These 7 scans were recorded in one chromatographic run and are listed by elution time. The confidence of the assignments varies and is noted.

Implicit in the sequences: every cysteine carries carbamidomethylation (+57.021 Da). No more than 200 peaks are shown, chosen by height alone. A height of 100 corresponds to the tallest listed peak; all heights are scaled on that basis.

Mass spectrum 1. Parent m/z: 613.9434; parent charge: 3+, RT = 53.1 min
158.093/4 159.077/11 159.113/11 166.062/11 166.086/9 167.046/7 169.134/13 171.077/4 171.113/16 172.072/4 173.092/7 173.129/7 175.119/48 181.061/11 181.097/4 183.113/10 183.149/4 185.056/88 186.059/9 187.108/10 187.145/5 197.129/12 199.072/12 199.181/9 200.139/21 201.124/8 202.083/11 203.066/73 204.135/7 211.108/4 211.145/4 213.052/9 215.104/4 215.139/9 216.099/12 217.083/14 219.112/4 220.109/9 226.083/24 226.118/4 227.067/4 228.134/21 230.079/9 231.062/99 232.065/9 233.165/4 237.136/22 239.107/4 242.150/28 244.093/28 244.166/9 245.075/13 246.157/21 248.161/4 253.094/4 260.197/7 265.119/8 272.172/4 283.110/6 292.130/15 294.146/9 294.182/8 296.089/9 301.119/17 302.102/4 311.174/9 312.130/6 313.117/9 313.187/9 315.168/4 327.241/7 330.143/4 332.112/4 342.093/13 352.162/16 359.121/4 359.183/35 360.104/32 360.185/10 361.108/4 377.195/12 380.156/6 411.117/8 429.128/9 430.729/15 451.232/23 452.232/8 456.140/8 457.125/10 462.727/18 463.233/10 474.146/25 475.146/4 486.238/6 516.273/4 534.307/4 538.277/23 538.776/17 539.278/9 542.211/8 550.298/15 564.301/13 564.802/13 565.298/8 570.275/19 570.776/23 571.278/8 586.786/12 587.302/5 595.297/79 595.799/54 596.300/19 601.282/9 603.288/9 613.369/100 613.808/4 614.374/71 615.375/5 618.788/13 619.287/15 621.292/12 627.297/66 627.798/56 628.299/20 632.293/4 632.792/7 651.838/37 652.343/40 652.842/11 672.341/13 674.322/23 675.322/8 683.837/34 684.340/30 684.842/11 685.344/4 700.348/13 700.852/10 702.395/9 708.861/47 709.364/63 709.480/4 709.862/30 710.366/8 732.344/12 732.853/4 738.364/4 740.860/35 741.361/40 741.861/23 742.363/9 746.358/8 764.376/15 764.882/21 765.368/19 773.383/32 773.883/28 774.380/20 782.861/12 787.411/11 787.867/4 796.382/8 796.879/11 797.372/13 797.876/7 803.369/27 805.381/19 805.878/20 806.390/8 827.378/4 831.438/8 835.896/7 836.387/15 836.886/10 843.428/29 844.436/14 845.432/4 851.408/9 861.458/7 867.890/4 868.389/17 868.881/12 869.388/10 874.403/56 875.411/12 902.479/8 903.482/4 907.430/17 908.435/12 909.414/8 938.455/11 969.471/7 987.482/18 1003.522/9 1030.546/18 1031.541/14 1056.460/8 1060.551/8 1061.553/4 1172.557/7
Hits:
* DDENINSQPFM[+15.9949]RW[+15.9949]R, medium
* DDENINSQP[+15.9949]FMRW[+15.9949]R, very low
Peak assignments for the first candidate: 158.09: y(1)-NH3; 175.12: y(1); 203.07: a(2); 213.05: b(2)-H2O; 231.06: b(2); 232.07: b(2) 13C; 312.13: internal NSQ-H2O; 315.17: internal INS; 330.14: internal NSQ; 332.11: a(3); 342.09: b(3)-H2O; 359.12: internal DEN; 359.18: y(2)-H2O; 360.10: b(3); 360.19: y(2)-H2O 13C; 361.11: b(3) 13C; 377.20: y(2); 430.73: y(6)-CH4SO²⁺; 456.14: b(4)-H2O; 457.13: b(4)-NH3; 462.73: y(6)²⁺; 463.23: y(6)²⁺ 13C; 474.15: b(4); 475.15: b(4) 13C; 516.27: y(3)-NH3; 538.28: y(8)-CH4SO²⁺; 538.78: y(8)-CH4SO²⁺ 13C; 539.28: y(8)-CH4SO²⁺ 13C2; 570.28: y(8)²⁺; 570.78: y(8)²⁺ 13C; 571.28: y(8)²⁺ 13C2; 595.30: y(9)-CH4SO²⁺; 595.80: y(9)-CH4SO²⁺ 13C; 596.30: y(9)-CH4SO²⁺ 13C2; 618.79: y(9)-NH3²⁺; 619.29: y(9)-NH3²⁺ 13C; 627.30: y(9)²⁺; 627.80: y(9)²⁺ 13C; 628.30: y(9)²⁺ 13C2; 651.84: y(10)-CH4SO²⁺; 652.34: y(10)-CH4SO²⁺ 13C; 652.84: y(10)-CH4SO²⁺ 13C2; 683.84: y(10)²⁺; 684.34: y(10)²⁺ 13C; 684.84: y(10)²⁺ 13C2; 685.34: y(10)²⁺ 13C3; 708.86: y(11)-CH4SO²⁺; 709.36: y(11)-CH4SO²⁺ 13C; 709.86: y(11)-CH4SO²⁺ 13C2; 710.37: y(11)-CH4SO²⁺ 13C3; 732.34: y(11)-NH3²⁺; 740.86: y(11)²⁺; 741.36: y(11)²⁺ 13C; 741.86: y(11)²⁺ 13C2; 742.36: y(11)²⁺ 13C3; 773.38: y(12)-CH4SO²⁺; 773.88: y(12)-CH4SO²⁺ 13C; 774.38: y(12)-CH4SO²⁺ 13C2; 796.38: y(12)-H2O²⁺; 796.88: y(12)-H2O²⁺ 13C; 805.38: y(12)²⁺; 805.88: y(12)²⁺ 13C; 907.43: y(6)-NH3; 908.44: y(6)-NH3 13C

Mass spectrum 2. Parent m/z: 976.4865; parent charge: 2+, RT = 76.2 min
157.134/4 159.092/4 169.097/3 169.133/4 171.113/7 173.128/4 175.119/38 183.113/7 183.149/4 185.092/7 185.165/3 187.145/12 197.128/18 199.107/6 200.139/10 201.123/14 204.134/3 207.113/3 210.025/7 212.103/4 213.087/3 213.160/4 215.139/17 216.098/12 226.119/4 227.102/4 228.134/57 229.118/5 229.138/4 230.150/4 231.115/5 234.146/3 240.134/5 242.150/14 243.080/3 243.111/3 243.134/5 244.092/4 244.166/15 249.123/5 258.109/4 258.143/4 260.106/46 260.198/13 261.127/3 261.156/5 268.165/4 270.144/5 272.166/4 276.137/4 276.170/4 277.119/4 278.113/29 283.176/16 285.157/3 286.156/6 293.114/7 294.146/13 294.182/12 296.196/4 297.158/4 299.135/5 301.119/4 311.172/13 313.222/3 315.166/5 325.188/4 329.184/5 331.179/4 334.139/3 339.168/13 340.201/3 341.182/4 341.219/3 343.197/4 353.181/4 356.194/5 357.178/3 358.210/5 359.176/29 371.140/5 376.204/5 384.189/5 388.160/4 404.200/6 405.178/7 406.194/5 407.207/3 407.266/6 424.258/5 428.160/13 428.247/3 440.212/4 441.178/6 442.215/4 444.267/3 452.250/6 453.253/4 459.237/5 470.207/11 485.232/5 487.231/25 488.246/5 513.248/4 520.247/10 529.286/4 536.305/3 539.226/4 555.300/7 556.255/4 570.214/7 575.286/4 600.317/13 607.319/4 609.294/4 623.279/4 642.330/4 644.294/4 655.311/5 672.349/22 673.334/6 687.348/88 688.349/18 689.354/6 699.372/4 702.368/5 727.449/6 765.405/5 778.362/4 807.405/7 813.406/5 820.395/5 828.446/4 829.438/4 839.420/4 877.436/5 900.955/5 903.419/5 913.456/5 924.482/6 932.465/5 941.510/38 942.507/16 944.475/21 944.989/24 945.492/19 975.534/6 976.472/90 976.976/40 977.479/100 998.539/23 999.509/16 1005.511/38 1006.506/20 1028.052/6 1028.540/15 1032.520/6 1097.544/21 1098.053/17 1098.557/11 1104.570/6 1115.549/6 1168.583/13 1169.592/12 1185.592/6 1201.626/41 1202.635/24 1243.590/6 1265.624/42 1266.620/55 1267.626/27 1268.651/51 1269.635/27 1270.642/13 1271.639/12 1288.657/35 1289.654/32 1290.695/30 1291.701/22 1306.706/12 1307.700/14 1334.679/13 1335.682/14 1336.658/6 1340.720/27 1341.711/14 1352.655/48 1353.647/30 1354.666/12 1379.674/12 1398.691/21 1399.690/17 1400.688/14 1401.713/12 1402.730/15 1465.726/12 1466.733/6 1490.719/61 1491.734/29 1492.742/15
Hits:
* AGVMQISPYPTSNTVQMK, fairly high
Mass error: +2.1 ppm
Backbone bonds with an ion: 8 of 17
Peak assignments: 200.14: a(3); 228.13: b(3); 229.14: b(3) 13C; 261.13: y(2)-NH3; 297.16: internal NTV-H2O; 311.17: internal QIS-H2O; 315.17: internal NTV; 329.18: internal QIS; 331.18: a(4); 359.18: b(4); 459.24: a(5); 470.21: b(5)-NH3; 487.23: b(5); 600.32: b(6); 687.35: b(7); 688.35: b(7) 13C; 689.35: b(7) 13C2; 702.37: y(6)-H2O; 807.41: y(7); 932.47: y(17)-NH3²⁺; 1005.51: y(9); 1006.51: y(9) 13C; 1168.58: y(10); 1169.59: y(10) 13C; 1265.62: y(11); 1266.62: y(11) 13C; 1267.63: y(11) 13C2; 1352.66: y(12); 1353.65: y(12) 13C; 1465.73: y(13); 1466.73: y(13) 13C

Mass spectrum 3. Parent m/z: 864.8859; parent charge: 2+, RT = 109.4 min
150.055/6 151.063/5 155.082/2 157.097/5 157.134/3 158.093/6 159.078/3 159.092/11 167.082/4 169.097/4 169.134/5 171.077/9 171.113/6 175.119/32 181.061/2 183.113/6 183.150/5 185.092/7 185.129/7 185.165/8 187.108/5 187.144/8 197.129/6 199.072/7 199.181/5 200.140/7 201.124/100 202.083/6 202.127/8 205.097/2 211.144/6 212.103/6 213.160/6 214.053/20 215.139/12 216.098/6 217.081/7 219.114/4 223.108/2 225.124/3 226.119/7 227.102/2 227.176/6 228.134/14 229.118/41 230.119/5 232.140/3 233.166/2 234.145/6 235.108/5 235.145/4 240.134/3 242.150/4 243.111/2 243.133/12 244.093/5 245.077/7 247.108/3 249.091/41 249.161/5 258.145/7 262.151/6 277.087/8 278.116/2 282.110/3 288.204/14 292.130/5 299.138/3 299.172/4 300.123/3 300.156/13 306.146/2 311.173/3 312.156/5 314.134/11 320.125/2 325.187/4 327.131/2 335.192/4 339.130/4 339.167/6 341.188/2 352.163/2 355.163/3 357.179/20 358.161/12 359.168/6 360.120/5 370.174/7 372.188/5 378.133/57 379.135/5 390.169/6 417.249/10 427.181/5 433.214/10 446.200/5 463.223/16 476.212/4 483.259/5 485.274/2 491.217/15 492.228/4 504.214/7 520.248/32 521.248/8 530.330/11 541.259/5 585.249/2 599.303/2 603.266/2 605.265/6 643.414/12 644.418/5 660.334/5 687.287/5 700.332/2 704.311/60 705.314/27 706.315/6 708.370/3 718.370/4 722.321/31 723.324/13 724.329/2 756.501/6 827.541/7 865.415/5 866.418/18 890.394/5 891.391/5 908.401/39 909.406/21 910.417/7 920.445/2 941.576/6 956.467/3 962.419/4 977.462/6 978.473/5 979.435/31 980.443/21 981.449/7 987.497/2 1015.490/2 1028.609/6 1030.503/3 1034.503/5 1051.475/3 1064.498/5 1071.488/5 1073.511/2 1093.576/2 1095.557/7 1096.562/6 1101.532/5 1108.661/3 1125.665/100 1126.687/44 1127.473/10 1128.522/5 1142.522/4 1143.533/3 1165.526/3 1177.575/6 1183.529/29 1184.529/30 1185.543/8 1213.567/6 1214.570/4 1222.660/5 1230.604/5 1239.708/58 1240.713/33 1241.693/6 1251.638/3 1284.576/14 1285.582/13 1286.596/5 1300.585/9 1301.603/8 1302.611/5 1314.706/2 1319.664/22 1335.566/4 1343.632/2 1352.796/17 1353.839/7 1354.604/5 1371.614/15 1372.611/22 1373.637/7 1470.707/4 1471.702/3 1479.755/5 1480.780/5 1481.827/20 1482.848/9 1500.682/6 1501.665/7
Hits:
* DIESTGFAWW[+15.9949]SGNSR, medium
Peak assignments: 158.09: y(1)-NH3; 159.09: imm. W; 175.12: y(1); 201.12: a(2); 202.13: a(2) 13C; 229.12: b(2); 230.12: b(2) 13C; 262.15: y(2); 306.15: internal TGF; 358.16: b(3); 427.18: b(4)-H2O; 433.21: y(4); 520.25: y(5); 521.25: y(5) 13C; 585.25: b(6)-H2O; 603.27: b(6); 704.31: y(6)-H2O; 705.31: y(6)-H2O 13C; 706.32: y(6)-H2O 13C2; 722.32: y(6); 723.32: y(6) 13C; 724.33: y(6) 13C2; 890.39: y(7)-H2O; 891.39: y(7)-H2O 13C; 908.40: y(7); 909.41: y(7) 13C; 910.42: y(7) 13C2; 962.42: y(8)-NH3; 979.44: y(8); 980.44: y(8) 13C; 981.45: y(8) 13C2; 1165.53: y(10)-H2O; 1183.53: y(10); 1184.53: y(10) 13C; 1185.54: y(10) 13C2; 1284.58: y(11); 1285.58: y(11) 13C; 1286.60: y(11) 13C2; 1335.57: b(12)-H2O; 1371.61: y(12); 1372.61: y(12) 13C

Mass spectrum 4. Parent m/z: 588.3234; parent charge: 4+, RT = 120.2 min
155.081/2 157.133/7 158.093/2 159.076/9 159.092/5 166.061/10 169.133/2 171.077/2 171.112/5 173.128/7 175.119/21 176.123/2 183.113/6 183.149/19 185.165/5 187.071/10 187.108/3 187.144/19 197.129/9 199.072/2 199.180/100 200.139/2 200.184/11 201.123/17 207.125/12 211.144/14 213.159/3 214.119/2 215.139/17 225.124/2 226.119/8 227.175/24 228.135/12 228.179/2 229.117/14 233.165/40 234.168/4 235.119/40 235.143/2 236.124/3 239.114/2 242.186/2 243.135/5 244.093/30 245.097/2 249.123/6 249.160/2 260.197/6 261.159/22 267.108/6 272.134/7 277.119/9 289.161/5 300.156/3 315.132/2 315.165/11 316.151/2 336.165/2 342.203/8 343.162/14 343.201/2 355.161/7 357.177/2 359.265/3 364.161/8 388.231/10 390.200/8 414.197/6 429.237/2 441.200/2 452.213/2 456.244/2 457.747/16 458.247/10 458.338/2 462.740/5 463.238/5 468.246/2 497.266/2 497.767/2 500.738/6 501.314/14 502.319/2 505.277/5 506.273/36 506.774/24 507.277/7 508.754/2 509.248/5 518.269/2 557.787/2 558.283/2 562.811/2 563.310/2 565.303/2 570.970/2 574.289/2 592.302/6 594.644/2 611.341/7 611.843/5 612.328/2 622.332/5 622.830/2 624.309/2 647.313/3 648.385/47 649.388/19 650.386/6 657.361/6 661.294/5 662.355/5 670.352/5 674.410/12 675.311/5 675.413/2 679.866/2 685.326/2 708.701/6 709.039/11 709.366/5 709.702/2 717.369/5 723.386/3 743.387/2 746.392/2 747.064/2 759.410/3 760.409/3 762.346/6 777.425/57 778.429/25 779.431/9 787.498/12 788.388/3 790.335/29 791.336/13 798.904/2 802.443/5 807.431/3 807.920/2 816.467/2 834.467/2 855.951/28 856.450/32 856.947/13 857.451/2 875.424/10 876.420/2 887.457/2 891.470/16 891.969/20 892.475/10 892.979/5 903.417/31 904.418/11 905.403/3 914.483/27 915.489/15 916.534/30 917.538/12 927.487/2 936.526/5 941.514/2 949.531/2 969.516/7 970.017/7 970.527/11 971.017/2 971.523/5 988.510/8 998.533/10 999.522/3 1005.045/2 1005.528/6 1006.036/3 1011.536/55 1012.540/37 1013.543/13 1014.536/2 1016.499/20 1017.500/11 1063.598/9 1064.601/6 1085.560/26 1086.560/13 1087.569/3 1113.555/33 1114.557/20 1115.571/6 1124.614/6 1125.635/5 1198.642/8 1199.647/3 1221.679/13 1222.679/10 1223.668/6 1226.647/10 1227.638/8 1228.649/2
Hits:
* LLDAGVAPQEIPLPHEFLVNR and a sodium ion in place of a proton (+21.982 Da), position not fixed by the fragments, fairly high
Peak assignments: 158.09: y(1)-NH3; 175.12: y(1); 176.12: y(1) 13C; 199.18: a(2); 200.18: a(2) 13C; 227.18: b(2); 228.14: internal AGV; 228.18: b(2) 13C; 244.09: internal DAG; 245.10: internal DAG 13C; 272.13: y(2)-NH3; 289.16: y(2); 300.16: internal LDA; 342.20: b(3); 343.16: internal DAGV; 357.18: internal LDAG; 364.16: internal PHE; 388.23: y(3); 390.20: internal EFL; 457.75: y(7)²⁺; 458.25: y(7)²⁺ 13C; 497.27: y(8)-H2O²⁺; 497.77: y(8)-H2O²⁺ 13C; 501.31: y(4); 502.32: y(4) 13C; 506.27: y(8)²⁺; 506.77: y(8)²⁺ 13C; 507.28: y(8)²⁺ 13C2; 562.81: y(9)²⁺; 563.31: y(9)²⁺ 13C; 570.97: y(14)³⁺; 594.64: y(15)³⁺; 611.34: y(10)²⁺; 611.84: y(10)²⁺ 13C; 648.39: y(5); 649.39: y(5) 13C; 650.39: y(5) 13C2; 670.35: y(18)³⁺; 708.70: y(19)³⁺; 709.04: y(19)³⁺ 13C; 723.39: internal PHEFLV; 743.39: y(12)²⁺; 746.39: y(20)³⁺; 759.41: y(6)-H2O; 777.43: y(6); 778.43: y(6) 13C; 779.43: y(6) 13C2; 798.90: y(13)-NH3²⁺; 807.43: y(13)²⁺; 855.95: y(14)²⁺; 856.45: y(14)²⁺ 13C; 856.95: y(14)²⁺ 13C2; 857.45: y(14)²⁺ 13C3; 891.47: y(15)²⁺; 891.97: y(15)²⁺ 13C; 892.48: y(15)²⁺ 13C2; 892.98: y(15)²⁺ 13C3; 914.48: y(7); 915.49: y(7) 13C; 969.52: y(17)²⁺; 970.02: y(17)²⁺ 13C; 970.53: y(17)²⁺ 13C2; 988.51: a(10); 1011.54: y(8); 1012.54: y(8) 13C; 1013.54: y(8) 13C2; 1016.50: b(10); 1017.50: b(10) 13C; 1124.61: y(9); 1198.64: a(12); 1199.65: a(12) 13C; 1221.68: y(10); 1222.68: y(10) 13C; 1226.65: b(12)

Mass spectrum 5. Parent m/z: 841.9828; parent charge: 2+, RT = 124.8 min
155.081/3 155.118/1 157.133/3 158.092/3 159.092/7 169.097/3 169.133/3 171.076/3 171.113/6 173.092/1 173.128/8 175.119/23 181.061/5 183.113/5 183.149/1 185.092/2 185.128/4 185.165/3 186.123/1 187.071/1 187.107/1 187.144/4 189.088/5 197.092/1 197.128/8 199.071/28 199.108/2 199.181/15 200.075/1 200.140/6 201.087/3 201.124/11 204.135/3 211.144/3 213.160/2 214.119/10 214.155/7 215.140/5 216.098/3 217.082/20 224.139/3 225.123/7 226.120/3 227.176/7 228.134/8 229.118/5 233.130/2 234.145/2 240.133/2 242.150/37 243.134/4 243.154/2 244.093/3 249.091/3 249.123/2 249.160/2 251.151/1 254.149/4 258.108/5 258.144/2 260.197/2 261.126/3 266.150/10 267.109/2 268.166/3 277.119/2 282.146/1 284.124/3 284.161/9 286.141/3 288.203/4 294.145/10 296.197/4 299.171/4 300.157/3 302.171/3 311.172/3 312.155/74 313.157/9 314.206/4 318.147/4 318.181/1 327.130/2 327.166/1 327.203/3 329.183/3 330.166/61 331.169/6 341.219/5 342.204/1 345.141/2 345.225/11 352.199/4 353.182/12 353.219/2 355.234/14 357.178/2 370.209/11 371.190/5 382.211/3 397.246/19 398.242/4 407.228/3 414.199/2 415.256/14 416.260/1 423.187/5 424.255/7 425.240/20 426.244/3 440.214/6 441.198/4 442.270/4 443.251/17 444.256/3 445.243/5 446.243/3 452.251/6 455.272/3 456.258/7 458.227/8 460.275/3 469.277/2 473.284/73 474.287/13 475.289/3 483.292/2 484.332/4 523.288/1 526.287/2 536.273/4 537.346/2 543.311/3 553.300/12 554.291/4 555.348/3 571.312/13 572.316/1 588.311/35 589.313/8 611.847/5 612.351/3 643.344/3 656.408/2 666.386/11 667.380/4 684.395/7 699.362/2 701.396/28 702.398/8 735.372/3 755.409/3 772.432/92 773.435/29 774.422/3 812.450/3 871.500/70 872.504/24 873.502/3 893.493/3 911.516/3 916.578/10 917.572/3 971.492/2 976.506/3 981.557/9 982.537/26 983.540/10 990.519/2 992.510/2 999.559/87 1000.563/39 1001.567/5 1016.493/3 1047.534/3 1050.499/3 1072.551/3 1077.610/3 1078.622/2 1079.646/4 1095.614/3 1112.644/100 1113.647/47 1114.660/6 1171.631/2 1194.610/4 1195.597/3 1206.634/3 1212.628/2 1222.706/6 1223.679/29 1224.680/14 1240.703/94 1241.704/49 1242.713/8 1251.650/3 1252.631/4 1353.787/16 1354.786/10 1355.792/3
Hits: none found

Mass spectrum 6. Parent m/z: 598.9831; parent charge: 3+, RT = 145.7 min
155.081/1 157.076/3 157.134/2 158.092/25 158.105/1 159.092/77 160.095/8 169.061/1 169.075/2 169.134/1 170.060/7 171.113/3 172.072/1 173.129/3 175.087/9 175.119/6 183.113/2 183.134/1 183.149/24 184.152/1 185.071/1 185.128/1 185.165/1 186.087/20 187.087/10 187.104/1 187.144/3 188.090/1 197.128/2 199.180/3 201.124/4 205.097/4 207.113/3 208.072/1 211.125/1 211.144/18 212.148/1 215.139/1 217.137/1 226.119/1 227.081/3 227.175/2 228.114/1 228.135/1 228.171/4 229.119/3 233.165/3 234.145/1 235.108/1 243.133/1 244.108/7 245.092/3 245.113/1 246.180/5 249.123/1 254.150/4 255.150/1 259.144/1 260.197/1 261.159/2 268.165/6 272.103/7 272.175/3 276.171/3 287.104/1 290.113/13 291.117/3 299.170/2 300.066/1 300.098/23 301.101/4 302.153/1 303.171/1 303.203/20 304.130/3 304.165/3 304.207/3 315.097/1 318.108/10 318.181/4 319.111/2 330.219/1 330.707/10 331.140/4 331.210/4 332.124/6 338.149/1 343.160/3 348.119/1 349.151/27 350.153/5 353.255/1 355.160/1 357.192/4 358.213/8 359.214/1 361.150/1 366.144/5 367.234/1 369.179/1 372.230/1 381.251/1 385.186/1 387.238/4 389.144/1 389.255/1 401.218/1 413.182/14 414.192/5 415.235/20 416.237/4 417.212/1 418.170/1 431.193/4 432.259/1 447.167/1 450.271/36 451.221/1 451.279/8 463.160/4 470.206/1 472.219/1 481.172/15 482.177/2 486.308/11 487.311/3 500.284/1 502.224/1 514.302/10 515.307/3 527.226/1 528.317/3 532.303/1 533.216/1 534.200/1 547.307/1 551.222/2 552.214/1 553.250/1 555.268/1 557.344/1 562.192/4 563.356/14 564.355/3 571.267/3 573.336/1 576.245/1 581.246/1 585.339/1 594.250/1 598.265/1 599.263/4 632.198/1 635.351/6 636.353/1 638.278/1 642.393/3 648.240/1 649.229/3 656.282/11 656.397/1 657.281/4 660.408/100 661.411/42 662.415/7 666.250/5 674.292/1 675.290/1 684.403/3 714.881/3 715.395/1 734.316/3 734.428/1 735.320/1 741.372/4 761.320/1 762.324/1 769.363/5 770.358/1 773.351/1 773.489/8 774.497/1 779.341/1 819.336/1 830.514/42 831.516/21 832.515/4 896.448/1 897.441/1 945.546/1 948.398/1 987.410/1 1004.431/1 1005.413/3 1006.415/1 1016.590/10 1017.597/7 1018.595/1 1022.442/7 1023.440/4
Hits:
* NAYW[+15.9949]DLWGLPLFGVK, fairly high
Mass error: +7.4 ppm
Backbone bonds with an ion: 12 of 14
Peak assignments: 158.09: a(2); 159.09: imm. W; 160.10: imm. W 13C; 169.06: b(2)-NH3; 171.11: internal GL; 183.15: internal LP-CO; 184.15: internal LP-CO 13C; 186.09: b(2); 201.12: internal DL-CO; 205.10: internal FG; 207.11: internal AY-CO; 211.14: internal LP; 212.15: internal LP 13C; 228.17: y(2)-H2O; 229.12: internal DL; 233.17: internal LF-CO; 235.11: internal AY; 244.11: internal WG; 245.11: internal WG 13C; 246.18: y(2); 261.16: internal LF; 268.17: internal GLP; 290.11: internal W[+15.9949]D-CO; 291.12: internal W[+15.9949]D-CO 13C; 303.20: y(3); 304.17: internal FGV; 304.21: y(3) 13C; 318.11: internal W[+15.9949]D; 318.18: internal LFG; 319.11: internal W[+15.9949]D 13C; 330.71: y(6)²⁺; 331.14: b(3)-H2O; 331.21: y(6)²⁺ 13C; 332.12: b(3)-NH3; 338.15: internal YW[+15.9949]-CO; 349.15: b(3); 350.15: b(3) 13C; 357.19: internal LWG; 358.21: internal PLF; 359.21: internal PLF 13C; 366.14: internal YW[+15.9949]; 381.25: internal GLPL; 415.24: internal PLFG; 416.24: internal PLFG 13C; 431.19: internal W[+15.9949]DL; 432.26: y(4)-H2O; 450.27: y(4); 451.28: y(4) 13C; 472.22: internal DLWG; 481.17: internal YW[+15.9949]D; 482.18: internal YW[+15.9949]D 13C; 500.28: y(9)-NH3²⁺; 514.30: internal PLFGV; 515.31: internal PLFGV 13C; 533.22: b(4)-H2O; 534.20: b(4)-NH3; 551.22: b(4); 563.36: y(5); 564.36: y(5) 13C; 648.24: b(5)-H2O; 649.23: b(5)-NH3; 660.41: y(6); 661.41: y(6) 13C; 662.42: y(6) 13C2; 666.25: b(5); 714.88: y(12)-H2O²⁺; 761.32: b(6)-H2O; 773.49: y(7); 774.50: y(7) 13C; 779.34: b(6); 830.51: y(8); 831.52: y(8) 13C; 832.52: y(8) 13C2; 948.40: b(7)-NH3; 1004.43: b(8)-H2O; 1005.41: b(8)-NH3; 1006.42: b(8)-NH3 13C; 1016.59: y(9); 1017.60: y(9) 13C; 1018.60: y(9) 13C2; 1022.44: b(8); 1023.44: b(8) 13C

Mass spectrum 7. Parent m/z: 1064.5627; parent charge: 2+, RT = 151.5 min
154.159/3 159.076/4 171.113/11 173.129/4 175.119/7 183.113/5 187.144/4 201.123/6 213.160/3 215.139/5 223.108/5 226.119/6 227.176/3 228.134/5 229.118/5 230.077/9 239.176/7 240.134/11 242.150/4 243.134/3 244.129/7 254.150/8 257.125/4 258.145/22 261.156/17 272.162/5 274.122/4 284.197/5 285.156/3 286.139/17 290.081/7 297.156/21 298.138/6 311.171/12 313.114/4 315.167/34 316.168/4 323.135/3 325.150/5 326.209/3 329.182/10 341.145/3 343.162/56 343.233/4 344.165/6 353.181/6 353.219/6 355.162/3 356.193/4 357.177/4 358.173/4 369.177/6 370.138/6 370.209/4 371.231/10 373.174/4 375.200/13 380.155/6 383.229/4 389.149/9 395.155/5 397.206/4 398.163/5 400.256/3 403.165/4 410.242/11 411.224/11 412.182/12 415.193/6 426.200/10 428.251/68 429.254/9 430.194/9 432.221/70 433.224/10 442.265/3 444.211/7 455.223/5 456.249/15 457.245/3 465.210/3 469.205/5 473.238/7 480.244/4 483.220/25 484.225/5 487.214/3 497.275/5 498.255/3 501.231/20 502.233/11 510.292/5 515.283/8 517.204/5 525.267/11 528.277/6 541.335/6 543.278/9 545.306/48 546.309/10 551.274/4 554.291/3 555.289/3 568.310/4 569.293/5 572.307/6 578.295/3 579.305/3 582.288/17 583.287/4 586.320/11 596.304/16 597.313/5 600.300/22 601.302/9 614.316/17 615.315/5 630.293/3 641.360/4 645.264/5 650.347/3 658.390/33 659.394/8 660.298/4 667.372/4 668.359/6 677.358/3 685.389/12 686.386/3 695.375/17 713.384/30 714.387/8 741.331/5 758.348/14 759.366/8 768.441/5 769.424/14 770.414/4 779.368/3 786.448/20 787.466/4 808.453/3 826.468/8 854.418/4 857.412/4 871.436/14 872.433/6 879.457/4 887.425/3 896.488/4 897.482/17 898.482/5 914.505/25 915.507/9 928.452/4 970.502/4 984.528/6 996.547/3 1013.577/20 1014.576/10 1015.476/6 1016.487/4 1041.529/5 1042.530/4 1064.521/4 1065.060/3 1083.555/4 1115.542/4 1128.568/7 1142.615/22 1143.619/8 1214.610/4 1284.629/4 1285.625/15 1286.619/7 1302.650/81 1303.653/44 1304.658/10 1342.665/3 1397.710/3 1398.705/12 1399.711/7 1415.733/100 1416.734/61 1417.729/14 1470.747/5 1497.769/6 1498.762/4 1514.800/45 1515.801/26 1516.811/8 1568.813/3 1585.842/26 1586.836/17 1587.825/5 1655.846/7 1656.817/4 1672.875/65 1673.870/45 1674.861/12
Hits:
* KDGELAVATVMSVTLSVDHR, fairly high
Mass error: +5.4 ppm
Backbone bonds with an ion: 6 of 19
Peak assignments: 175.12: y(1); 226.12: b(2)-H2O; 242.15: internal AVA; 244.13: b(2); 254.15: internal VAT-H2O; 272.16: internal VAT; 284.20: internal LAV; 371.23: internal VATV; 412.18: b(4)-H2O; 430.19: b(4); 515.28: a(5); 525.27: b(5)-H2O; 543.28: b(5); 586.32: a(6); 596.30: b(6)-H2O; 597.31: b(6)-H2O 13C; 614.32: b(6); 615.32: b(6) 13C; 685.39: a(7); 686.39: a(7) 13C; 695.38: b(7)-H2O; 713.38: b(7); 714.39: b(7) 13C; 1398.71: y(13)-NH3; 1399.71: y(13)-NH3 13C; 1415.73: y(13); 1416.73: y(13) 13C; 1417.73: y(13) 13C2; 1497.77: y(14)-NH3; 1498.76: y(14)-NH3 13C; 1514.80: y(14); 1515.80: y(14) 13C; 1516.81: y(14) 13C2; 1568.81: y(15)-NH3; 1585.84: y(15); 1586.84: y(15) 13C

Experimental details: Proteins were digested with trypsin. Instrument used: Q Exactive.